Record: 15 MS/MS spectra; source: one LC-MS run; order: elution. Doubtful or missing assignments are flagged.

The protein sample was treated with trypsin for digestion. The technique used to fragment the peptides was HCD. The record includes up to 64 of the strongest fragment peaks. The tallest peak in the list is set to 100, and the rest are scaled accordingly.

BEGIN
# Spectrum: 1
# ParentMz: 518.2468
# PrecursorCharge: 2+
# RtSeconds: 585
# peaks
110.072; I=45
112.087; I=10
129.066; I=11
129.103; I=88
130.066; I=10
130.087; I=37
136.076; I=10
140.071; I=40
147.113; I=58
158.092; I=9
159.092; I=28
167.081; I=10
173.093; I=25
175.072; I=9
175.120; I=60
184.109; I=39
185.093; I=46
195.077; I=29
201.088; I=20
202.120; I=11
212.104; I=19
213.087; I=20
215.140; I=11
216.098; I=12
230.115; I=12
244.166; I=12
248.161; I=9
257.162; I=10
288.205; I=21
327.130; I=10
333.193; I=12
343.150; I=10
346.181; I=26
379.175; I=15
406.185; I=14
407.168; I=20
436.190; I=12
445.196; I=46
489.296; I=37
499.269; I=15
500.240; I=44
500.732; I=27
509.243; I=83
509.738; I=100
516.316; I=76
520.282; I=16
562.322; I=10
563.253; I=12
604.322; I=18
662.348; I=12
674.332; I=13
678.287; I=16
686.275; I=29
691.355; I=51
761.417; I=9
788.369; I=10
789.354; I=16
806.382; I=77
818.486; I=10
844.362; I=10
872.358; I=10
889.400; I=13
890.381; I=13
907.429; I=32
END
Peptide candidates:
  QTDSDRWK (very high, 99%)
Error: +0.9 ppm
Matched intensity: 53%
Ion assignments:
m/z 112.087: Imm-R-NH3
m/z 129.103: y1-H2O
m/z 130.087: y1-NH3
m/z 147.113: y1
m/z 159.092: Imm-W
m/z 202.120: a2
m/z 212.104: b2-H2O
m/z 213.087: b2-NH3
m/z 230.115: b2
m/z 327.130: b3-H2O
m/z 333.193: y2
m/z 343.150: b6-H2O++
m/z 346.181: y5++
m/z 436.190: b7-H2O++
m/z 445.196: b7++
m/z 489.296: y3
m/z 509.243: p-H2O++
m/z 509.738: p-NH3++
m/z 604.322: y4
m/z 674.332: y5-NH3
m/z 686.275: b6-NH3
m/z 691.355: y5
m/z 788.369: y6-H2O
m/z 789.354: y6-NH3
m/z 806.382: y6
m/z 872.358: b7-NH3
m/z 907.429: y7

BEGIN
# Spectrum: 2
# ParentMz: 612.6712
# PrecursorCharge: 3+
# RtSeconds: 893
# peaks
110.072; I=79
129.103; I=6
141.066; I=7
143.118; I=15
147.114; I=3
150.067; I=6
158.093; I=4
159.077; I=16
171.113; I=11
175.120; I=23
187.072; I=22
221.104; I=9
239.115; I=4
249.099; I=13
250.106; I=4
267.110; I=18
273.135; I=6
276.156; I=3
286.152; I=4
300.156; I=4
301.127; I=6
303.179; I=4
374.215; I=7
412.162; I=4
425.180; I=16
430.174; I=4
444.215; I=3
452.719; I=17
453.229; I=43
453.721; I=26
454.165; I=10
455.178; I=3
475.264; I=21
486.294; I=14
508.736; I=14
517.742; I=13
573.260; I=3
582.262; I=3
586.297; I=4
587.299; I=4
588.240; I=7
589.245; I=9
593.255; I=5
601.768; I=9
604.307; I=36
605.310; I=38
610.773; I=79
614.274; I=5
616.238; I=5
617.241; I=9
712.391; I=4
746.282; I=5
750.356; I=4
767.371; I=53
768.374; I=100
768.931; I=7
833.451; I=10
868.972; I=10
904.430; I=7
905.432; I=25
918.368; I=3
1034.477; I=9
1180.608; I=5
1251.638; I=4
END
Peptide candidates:
  VAEIQRPGENQKPLEK (high, 90%)
Error: +0.9 ppm
Matched intensity: 9%
Ion assignments:
m/z 129.103: y1-H2O
m/z 143.118: a2
m/z 147.114: y1
m/z 171.113: b2
m/z 276.156: y2
m/z 300.156: b3
m/z 486.294: y4
m/z 712.391: y12++
m/z 768.931: y13++
m/z 833.451: y14++
m/z 868.972: y15++

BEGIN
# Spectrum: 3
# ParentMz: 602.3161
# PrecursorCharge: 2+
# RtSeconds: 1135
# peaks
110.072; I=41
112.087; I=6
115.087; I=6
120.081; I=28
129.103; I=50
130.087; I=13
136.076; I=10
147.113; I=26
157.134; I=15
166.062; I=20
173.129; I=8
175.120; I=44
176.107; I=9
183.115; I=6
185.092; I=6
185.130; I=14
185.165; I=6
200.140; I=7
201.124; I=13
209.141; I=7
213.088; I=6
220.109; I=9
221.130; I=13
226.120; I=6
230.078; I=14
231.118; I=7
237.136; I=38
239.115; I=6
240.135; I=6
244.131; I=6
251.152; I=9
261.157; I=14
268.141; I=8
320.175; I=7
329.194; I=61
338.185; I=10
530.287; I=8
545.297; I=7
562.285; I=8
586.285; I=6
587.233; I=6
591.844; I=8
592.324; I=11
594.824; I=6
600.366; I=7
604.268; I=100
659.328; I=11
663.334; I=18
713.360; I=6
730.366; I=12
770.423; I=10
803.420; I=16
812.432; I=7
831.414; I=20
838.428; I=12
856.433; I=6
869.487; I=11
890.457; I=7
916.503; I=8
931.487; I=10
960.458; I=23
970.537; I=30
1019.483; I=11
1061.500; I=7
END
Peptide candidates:
  LAENITTEQGK (high, 90%)
Error: +2.8 ppm
Matched intensity: 16%
Ion assignments:
m/z 129.103: y1-H2O
m/z 130.087: y1-NH3
m/z 147.113: y1
m/z 157.134: a2
m/z 185.130: b2
m/z 562.285: y5
m/z 663.334: y6
m/z 890.457: y8

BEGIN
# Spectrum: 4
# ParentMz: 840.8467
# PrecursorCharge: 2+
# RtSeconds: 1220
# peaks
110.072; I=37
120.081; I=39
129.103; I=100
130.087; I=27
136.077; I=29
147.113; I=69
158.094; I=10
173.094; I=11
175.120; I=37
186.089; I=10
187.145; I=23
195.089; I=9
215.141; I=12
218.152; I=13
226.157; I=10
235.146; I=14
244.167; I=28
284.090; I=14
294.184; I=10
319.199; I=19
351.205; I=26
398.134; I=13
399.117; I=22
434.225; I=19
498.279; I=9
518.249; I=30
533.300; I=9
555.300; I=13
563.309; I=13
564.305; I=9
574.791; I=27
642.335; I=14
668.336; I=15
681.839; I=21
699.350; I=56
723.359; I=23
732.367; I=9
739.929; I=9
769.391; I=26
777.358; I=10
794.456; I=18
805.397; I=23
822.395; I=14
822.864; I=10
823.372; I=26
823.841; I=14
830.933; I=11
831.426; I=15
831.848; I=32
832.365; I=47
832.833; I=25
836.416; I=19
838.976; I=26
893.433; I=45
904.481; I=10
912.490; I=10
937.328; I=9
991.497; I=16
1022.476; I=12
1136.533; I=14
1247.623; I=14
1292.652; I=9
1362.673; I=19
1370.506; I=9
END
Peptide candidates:
  QGDDENEGHGSGFGFK (very high, 99%)
Error: -1.4 ppm
Matched intensity: 45%
Ion assignments:
m/z 110.072: Imm-H
m/z 120.081: Imm-F
m/z 129.103: y1-H2O
m/z 130.087: y1-NH3
m/z 147.113: y1
m/z 158.094: a2
m/z 186.089: b2
m/z 284.090: b3-NH3
m/z 294.184: y2
m/z 351.205: y3
m/z 398.134: b4-H2O
m/z 399.117: b4-NH3
m/z 498.279: y4
m/z 555.300: y5
m/z 642.335: y6
m/z 699.350: y7
m/z 831.848: p-H2O++
m/z 836.416: y8
m/z 893.433: y9
m/z 1022.476: y10
m/z 1136.533: y11
m/z 1370.506: b14-NH3

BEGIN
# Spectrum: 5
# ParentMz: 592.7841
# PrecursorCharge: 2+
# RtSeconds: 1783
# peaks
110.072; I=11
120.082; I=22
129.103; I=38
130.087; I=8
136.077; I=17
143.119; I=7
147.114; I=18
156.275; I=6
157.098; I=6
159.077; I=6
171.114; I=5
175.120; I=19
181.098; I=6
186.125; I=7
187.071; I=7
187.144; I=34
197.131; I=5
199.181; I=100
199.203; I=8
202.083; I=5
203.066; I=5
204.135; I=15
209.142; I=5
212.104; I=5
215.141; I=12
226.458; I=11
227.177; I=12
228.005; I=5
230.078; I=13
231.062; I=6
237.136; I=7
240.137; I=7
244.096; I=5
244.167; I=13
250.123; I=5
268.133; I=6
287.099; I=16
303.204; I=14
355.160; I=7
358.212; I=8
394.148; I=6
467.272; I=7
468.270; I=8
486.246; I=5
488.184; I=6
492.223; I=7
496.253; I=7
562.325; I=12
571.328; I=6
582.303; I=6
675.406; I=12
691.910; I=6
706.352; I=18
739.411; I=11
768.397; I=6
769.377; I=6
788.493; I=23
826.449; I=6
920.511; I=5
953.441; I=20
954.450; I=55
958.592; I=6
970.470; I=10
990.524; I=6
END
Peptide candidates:
  DDQSPAPVMPK (high, 90%)
Error: -0.6 ppm
Matched intensity: 14%
Ion assignments:
m/z 129.103: y1-H2O
m/z 130.087: y1-NH3
m/z 147.114: y1
m/z 203.066: a2
m/z 231.062: b2
m/z 244.167: y2
m/z 571.328: y5
m/z 739.411: y7
m/z 826.449: y8

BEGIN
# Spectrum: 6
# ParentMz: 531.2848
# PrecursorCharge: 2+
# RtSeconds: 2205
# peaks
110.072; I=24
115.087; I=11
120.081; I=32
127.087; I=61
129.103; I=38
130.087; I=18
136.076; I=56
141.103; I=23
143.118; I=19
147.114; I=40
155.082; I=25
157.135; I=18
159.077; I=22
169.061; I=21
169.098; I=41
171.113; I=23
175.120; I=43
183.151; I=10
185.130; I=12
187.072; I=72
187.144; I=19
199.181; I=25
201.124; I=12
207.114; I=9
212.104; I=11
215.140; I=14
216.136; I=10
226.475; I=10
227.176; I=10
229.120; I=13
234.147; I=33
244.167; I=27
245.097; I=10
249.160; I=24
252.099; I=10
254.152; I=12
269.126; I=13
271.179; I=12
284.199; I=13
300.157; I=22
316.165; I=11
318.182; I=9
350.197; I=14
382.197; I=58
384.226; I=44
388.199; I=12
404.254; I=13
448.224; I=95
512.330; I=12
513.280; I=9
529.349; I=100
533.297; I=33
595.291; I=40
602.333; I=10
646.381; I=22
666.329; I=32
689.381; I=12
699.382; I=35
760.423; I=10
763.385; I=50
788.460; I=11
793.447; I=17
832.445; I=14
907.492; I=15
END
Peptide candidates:
  GPNFIEGISK (very high, 99%)
Error: -0.2 ppm
Matched intensity: 24%
Ion assignments:
m/z 120.081: Imm-F
m/z 127.087: a2
m/z 129.103: y1-H2O
m/z 130.087: y1-NH3
m/z 147.114: y1
m/z 155.082: b2
m/z 216.136: y2-H2O
m/z 234.147: y2
m/z 252.099: b3-NH3
m/z 269.126: b3
m/z 404.254: y4
m/z 533.297: y5
m/z 646.381: y6
m/z 793.447: y7
m/z 907.492: y8
Probably co-isolated: EGLPAFPM[Oxidation]GK [z=2] - b2 187.072, b3 300.157, y4 448.224, y5 595.291, y6 666.329, y7 763.385

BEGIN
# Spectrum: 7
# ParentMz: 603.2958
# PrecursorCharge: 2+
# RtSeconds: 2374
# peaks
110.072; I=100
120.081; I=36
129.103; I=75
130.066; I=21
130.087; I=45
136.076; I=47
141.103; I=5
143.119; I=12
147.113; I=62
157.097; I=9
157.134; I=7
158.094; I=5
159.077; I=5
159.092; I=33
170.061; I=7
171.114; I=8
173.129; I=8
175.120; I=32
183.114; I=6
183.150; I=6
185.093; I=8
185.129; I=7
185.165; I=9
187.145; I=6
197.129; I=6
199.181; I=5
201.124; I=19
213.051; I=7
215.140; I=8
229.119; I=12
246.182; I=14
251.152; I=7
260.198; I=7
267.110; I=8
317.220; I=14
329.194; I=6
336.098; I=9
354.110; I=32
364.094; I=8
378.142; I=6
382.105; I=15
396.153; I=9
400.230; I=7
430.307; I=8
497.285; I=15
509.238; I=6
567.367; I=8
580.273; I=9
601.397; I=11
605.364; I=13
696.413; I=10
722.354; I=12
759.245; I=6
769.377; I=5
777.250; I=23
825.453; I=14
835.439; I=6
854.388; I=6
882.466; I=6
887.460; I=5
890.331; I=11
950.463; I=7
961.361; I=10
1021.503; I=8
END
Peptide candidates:
  SPADISMDITR (high, 90%)
Error: +1.0 ppm
Matched intensity: 9%
Ion assignments:
m/z 157.097: a2
m/z 158.094: y1-NH3
m/z 175.120: y1
m/z 185.093: b2
m/z 722.354: y6
m/z 835.439: y7
m/z 950.463: y8
m/z 1021.503: y9

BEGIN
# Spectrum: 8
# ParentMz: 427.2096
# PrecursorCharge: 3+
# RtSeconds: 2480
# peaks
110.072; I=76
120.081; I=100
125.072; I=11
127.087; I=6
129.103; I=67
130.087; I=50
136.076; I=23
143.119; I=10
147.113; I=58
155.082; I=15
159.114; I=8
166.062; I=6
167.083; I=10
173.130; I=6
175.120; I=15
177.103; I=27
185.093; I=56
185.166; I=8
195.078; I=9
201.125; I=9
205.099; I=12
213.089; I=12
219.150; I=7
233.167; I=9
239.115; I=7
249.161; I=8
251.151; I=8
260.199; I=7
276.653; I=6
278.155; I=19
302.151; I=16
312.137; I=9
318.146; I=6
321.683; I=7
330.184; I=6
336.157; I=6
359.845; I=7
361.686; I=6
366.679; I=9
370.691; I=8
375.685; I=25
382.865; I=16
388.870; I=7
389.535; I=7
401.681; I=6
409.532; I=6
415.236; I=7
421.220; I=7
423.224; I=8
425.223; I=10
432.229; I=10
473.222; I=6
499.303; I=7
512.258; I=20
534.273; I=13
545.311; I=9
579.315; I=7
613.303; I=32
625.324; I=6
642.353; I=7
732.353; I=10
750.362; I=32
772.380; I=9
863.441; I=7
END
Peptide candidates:
  DPGFIHTSFMK (very high, 99%)
Error: +0.2 ppm
Matched intensity: 73%
Ion assignments:
m/z 110.072: Imm-H
m/z 120.081: Imm-F
m/z 127.087: internal PG-CO
m/z 129.103: y1-H2O
m/z 130.087: y1-NH3
m/z 147.113: y1
m/z 155.082: internal PG
m/z 177.103: internal GF-CO
m/z 185.093: a2
m/z 195.078: b2-H2O
m/z 205.099: internal GF
m/z 213.089: b2
m/z 239.115: internal HT
m/z 251.151: internal IH
m/z 278.155: y2
m/z 302.151: internal PGF
m/z 318.146: internal TSF-H2O
m/z 336.157: internal TSF
m/z 366.679: y6-H2O++
m/z 375.685: y6++
m/z 388.870: y10+++
m/z 415.236: internal PGFI
m/z 423.224: y7-H2O++
m/z 425.223: y3
m/z 432.229: y7++
m/z 512.258: y4
m/z 534.273: y9++
m/z 613.303: y5
m/z 732.353: y6-H2O
m/z 750.362: y6
m/z 863.441: y7

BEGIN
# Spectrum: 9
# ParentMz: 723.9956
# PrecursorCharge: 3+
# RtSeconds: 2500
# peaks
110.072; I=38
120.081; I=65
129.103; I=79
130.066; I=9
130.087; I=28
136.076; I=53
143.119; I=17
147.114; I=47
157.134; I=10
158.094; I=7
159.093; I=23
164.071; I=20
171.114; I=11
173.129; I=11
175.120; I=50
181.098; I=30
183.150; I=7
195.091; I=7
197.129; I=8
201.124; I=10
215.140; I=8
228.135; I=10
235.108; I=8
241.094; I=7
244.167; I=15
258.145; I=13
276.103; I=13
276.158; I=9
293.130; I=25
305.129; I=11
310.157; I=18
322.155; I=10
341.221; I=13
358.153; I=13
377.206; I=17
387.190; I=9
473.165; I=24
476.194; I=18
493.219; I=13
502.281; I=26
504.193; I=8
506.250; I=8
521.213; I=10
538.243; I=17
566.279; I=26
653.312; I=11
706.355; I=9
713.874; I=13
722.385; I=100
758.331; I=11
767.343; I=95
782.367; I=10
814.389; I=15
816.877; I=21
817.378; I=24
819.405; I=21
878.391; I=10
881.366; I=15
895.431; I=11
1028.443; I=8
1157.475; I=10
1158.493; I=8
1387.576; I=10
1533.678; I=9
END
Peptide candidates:
  TVTYTSDYFPQLM[Oxidation]EMAEK (moderate, 70%)
  TVTYTSDYFPQLMEM[Oxidation]AEK (very low, 20%)
The doubt is over which residue is modified.
Ion assignments, assuming the first:
m/z 120.081: Imm-F
m/z 129.103: y1-H2O
m/z 130.066: y2-NH3++
m/z 130.087: y1-NH3
m/z 136.076: Imm-Y
m/z 147.114: y1
m/z 173.129: a2
m/z 201.124: b2
m/z 258.145: y2-H2O
m/z 276.158: y2
m/z 521.213: internal LM[Oxidation]EM
m/z 538.243: y9-NH3++
m/z 566.279: b5
m/z 653.312: b6

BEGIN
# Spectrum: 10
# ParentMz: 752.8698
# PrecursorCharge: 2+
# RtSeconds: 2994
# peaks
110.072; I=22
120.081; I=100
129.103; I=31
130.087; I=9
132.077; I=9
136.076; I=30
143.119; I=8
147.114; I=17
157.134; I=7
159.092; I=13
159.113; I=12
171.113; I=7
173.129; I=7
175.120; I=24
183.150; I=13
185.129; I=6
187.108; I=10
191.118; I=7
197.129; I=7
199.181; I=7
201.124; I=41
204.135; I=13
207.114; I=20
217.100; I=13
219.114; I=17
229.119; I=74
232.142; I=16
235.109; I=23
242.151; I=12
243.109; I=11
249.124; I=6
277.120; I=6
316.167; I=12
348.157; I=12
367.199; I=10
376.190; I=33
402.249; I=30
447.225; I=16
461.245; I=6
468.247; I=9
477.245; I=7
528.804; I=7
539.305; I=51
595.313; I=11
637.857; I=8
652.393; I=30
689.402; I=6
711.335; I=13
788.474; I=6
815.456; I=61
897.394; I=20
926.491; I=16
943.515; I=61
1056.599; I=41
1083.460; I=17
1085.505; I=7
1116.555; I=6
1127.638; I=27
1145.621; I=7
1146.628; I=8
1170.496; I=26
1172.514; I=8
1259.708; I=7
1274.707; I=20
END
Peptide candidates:
  LGFASFASEPYTSK (low, 60%)
Ion assignments:
m/z 120.081: Imm-F
m/z 129.103: y1-H2O
m/z 130.087: y1-NH3
m/z 136.076: Imm-Y
m/z 143.119: a2
m/z 147.114: y1
m/z 171.113: b2
m/z 595.313: y5
Probably co-isolated: VEFALQYIHGIGR [z=2] - y1 175.120, b2 229.119, y2 232.142, y4 402.249, b4 447.225, y5 539.305, y6 652.393, y7 815.456, y8 943.515, y9 1056.599, y10 1127.638, y11 1274.707

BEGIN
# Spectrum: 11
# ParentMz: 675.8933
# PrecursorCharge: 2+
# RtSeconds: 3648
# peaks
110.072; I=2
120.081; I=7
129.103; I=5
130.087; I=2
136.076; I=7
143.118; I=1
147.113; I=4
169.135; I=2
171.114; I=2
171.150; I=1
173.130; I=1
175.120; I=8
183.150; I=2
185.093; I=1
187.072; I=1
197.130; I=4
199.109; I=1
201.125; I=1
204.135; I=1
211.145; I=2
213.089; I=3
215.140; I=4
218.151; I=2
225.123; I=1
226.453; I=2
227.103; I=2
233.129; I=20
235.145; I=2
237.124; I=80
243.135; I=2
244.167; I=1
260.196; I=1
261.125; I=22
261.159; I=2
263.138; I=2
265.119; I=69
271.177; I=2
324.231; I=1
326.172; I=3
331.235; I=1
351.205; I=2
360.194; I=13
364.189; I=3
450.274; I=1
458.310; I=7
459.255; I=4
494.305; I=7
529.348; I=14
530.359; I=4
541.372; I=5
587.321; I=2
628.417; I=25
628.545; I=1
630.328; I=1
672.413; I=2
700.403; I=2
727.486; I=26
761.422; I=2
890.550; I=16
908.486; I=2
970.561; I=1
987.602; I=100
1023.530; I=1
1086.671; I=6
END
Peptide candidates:
  TYVPYVVAGIIR (very high, 99%)
Error: +1.0 ppm
Matched intensity: 83%
Ion assignments:
m/z 136.076: Imm-Y
m/z 143.118: internal VA-CO
m/z 169.135: internal VP-CO
m/z 171.114: internal VA
m/z 175.120: y1
m/z 197.130: internal VP
m/z 233.129: internal PY-CO
m/z 235.145: internal YV-CO
m/z 237.124: a2
m/z 261.125: internal PY
m/z 263.138: internal YV
m/z 265.119: b2
m/z 271.177: y2-NH3
m/z 360.194: internal YVP
m/z 364.189: b3
m/z 458.310: y4
m/z 494.305: y9++
m/z 529.348: y5
m/z 587.321: internal PYVVAG
m/z 628.417: y6
m/z 727.486: y7
m/z 890.550: y8
m/z 987.602: y9
m/z 1086.671: y10

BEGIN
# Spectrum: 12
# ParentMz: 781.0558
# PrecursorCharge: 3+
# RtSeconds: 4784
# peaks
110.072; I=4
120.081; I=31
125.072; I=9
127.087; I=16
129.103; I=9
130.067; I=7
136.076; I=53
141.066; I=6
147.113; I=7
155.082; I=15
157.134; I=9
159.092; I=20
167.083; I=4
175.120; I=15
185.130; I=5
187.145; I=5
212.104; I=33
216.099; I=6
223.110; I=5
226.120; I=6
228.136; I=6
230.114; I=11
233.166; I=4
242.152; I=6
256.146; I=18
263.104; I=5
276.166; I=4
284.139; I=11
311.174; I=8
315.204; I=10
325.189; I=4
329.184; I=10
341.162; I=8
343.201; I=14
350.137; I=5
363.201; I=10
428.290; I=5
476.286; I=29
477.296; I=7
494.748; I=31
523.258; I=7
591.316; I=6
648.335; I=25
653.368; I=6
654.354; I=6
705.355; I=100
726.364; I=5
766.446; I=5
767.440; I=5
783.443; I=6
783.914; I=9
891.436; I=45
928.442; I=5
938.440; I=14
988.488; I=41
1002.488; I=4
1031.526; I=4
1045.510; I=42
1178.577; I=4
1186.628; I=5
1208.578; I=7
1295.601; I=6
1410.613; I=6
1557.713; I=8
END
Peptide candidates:
  GTAILNTIFDSYGPWGGDISTR (very high, 99%)
Error: +3.0 ppm
Matched intensity: 84%
Ion assignments:
m/z 120.081: Imm-F
m/z 127.087: internal GP-CO
m/z 136.076: Imm-Y
m/z 141.066: b2-H2O
m/z 155.082: internal GP
m/z 157.134: internal AI-CO
m/z 159.092: Imm-W
m/z 175.120: y1
m/z 185.130: internal AI
m/z 212.104: b3-H2O
m/z 216.099: internal NT
m/z 228.136: internal LN
m/z 230.114: b3
m/z 256.146: internal PW-CO
m/z 263.104: internal FD
m/z 276.166: y2
m/z 284.139: internal PW
m/z 311.174: internal LNT-H2O
m/z 315.204: a4
m/z 325.189: b4-H2O
m/z 329.184: internal LNT
m/z 341.162: internal GPW
m/z 343.201: b4
m/z 350.137: internal FDS
m/z 363.201: y3
m/z 476.286: y4
m/z 494.748: y9++
m/z 523.258: y10++
m/z 591.316: y5
m/z 648.335: y6
m/z 653.368: b7-H2O
m/z 654.354: b7-NH3
m/z 705.355: y7
m/z 766.446: b8-H2O
m/z 767.440: b8-NH3
m/z 891.436: y8
m/z 988.488: y9
m/z 1045.510: y10
m/z 1208.578: y11
m/z 1295.601: y12
m/z 1557.713: y14

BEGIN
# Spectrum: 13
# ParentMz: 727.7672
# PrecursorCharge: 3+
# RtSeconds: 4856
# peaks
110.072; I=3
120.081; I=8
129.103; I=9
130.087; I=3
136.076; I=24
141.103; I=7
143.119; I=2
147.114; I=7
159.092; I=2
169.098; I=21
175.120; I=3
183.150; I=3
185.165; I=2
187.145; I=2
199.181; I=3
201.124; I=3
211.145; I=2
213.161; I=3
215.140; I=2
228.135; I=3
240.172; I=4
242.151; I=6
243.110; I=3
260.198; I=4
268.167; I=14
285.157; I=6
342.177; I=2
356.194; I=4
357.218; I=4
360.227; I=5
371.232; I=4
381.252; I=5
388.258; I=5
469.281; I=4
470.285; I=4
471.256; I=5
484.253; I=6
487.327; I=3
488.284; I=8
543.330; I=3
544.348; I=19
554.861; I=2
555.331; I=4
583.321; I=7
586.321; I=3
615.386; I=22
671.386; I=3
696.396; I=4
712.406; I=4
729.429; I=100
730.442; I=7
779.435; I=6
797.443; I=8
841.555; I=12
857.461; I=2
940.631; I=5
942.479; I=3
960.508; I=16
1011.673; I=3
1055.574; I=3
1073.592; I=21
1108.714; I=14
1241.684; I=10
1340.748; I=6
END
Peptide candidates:
  KLDPLETYIPAVLLAGVQIK (very high, 99%)
Error: -1.0 ppm
Matched intensity: 58%
Ion assignments:
m/z 129.103: y1-H2O
m/z 130.087: y1-NH3
m/z 136.076: Imm-Y
m/z 141.103: internal PA-CO
m/z 147.114: y1
m/z 169.098: internal PA
m/z 183.150: internal PL-CO
m/z 185.165: internal VL-CO
m/z 211.145: internal PL
m/z 213.161: internal VL
m/z 228.135: internal VQ
m/z 242.151: internal QI
m/z 260.198: y2
m/z 268.167: internal PAV
m/z 285.157: internal GVQ
m/z 356.194: internal AGVQ
m/z 357.218: b3
m/z 371.232: y3-NH3
m/z 381.252: internal IPAV
m/z 388.258: y3
m/z 487.327: y4
m/z 544.348: y5
m/z 554.861: y11++
m/z 615.386: y6
m/z 696.396: b6
m/z 779.435: b7-H2O
m/z 797.443: b7
m/z 841.555: y8
m/z 940.631: y9
m/z 960.508: b8
m/z 1055.574: b9-H2O
m/z 1073.592: b9
m/z 1108.714: y11
m/z 1241.684: b11
m/z 1340.748: b12

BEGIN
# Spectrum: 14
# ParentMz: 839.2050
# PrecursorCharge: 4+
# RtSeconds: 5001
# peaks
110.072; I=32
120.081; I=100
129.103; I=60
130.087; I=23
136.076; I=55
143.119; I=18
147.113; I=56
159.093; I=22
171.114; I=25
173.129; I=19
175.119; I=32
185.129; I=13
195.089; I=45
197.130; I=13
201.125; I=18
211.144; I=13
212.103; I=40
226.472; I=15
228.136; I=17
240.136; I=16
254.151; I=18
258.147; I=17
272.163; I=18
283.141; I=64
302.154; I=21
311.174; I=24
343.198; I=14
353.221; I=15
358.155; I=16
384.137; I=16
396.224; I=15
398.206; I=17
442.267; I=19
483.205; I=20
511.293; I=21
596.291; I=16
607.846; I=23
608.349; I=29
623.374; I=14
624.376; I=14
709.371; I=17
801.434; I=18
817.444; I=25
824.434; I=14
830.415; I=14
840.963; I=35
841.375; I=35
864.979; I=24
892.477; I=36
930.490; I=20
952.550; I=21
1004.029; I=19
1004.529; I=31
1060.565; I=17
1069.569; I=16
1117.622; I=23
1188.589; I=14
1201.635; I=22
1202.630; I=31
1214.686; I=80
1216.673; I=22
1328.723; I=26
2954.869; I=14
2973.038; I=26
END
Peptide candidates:
  VASIALSPNVPGQIFMGLMVNPPKPGDISYLK (high, 90%)
Error: -0.5 ppm
Matched intensity: 69%
Ion assignments:
m/z 120.081: Imm-F
m/z 129.103: y1-H2O
m/z 130.087: y1-NH3
m/z 136.076: Imm-Y
m/z 143.119: a2
m/z 147.113: y1
m/z 171.114: b2
m/z 173.129: internal SI-CO
m/z 185.129: internal IA
m/z 197.130: internal VP
m/z 201.125: internal SI
m/z 212.103: internal PN
m/z 240.136: b3-H2O
m/z 254.151: internal VPG
m/z 258.147: b3
m/z 272.163: internal ASI
m/z 283.141: internal PGQ
m/z 302.154: internal MGL
m/z 311.174: internal PNV
m/z 343.198: internal ASIA
m/z 353.221: b4-H2O
m/z 396.224: internal PGQI
m/z 398.206: internal SPNV
m/z 442.267: b5
m/z 607.846: y11++
m/z 608.349: y11++ 13C
m/z 623.374: y5
m/z 624.376: b7-H2O
m/z 801.434: y22+++
m/z 864.979: y16++
m/z 892.477: y8
m/z 930.490: y17++
m/z 952.550: b10
m/z 1004.029: y18++
m/z 1004.529: y18++ 13C
m/z 1060.565: y19++
m/z 1117.622: y10
m/z 1201.635: y22++
m/z 1214.686: y11
m/z 1216.673: b13-H2O
m/z 1328.723: y12

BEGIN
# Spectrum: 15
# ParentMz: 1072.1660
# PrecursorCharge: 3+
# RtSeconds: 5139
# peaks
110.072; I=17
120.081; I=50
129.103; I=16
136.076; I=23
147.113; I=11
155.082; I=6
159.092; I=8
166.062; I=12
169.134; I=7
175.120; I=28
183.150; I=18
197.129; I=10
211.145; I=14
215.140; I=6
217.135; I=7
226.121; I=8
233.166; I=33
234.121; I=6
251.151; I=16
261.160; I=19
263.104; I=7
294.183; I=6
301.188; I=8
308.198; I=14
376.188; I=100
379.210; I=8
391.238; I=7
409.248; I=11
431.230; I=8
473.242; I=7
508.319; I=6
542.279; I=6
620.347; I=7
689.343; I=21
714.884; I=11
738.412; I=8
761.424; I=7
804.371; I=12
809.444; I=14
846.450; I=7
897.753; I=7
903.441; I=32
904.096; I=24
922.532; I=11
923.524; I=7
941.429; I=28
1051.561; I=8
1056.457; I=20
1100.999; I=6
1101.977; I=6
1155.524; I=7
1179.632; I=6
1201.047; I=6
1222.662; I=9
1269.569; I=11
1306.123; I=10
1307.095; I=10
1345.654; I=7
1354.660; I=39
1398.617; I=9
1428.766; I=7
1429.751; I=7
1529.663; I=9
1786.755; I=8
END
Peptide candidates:
  LFDMPPLTVTEAIEQMENVDHDFYGFR (very high, 99%)
Error: -0.8 ppm
Matched intensity: 58%
Ion assignments:
m/z 110.072: Imm-H
m/z 120.081: Imm-F
m/z 136.076: Imm-Y
m/z 175.120: y1
m/z 183.150: internal PL-CO
m/z 197.129: internal LT-H2O
m/z 211.145: internal PL
m/z 215.140: internal LT
m/z 233.166: a2
m/z 261.160: b2
m/z 263.104: internal FD
m/z 308.198: internal PPL
m/z 376.188: b3
m/z 379.210: y3
m/z 409.248: internal PPLT
m/z 508.319: internal PPLTV
m/z 542.279: y4
m/z 689.343: y5
m/z 804.371: y6
m/z 941.429: y7
m/z 1056.457: y8
m/z 1155.524: y9
m/z 1201.047: y20++
m/z 1269.569: y10
m/z 1306.123: y22++
m/z 1398.617: y11
m/z 1529.663: y12
m/z 1786.755: y14